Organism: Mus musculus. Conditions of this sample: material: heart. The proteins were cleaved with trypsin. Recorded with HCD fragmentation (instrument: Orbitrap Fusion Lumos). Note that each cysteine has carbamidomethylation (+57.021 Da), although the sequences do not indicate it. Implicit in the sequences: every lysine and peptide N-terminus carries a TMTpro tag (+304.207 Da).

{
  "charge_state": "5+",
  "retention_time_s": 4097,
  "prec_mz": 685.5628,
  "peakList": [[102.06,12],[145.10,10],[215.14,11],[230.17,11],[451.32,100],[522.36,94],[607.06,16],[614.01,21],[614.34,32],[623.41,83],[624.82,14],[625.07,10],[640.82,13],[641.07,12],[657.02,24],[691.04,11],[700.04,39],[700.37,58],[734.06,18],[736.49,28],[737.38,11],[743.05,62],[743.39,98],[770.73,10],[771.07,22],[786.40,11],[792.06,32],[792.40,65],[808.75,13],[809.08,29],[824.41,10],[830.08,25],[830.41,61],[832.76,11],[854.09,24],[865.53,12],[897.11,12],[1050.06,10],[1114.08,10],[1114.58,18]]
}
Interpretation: VKEMTERLEDEEEM(+15.99)NAELTAK (confidence 0.85); else VKEM(+15.99)TERLEDEEEMNAELTAK (confidence 0.15)
The site of the modification is ambiguous.
Chemical formula: C126[13C]21H246N30[15N]6O51S2
Intensity explained: 76%
Backbone bonds with an ion: 11 of 20
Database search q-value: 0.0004
Fragment ions under the best match:
451.32: y1
743.39: b13+++ M+1
522.36: y2
623.41: y3
792.40: b14+++ M+1
743.05: b13+++
830.41: b15+++ M+1
700.37: b12+++ M+1
700.04: b12+++
614.34: b10+++ M+1
792.06: b14+++
736.49: y4
830.08: b15+++
657.02: b11+++
614.01: b10+++
1114.58: b13++ M+1
102.06: immonium E
865.53: y5
215.14: int LT
1114.08: b13++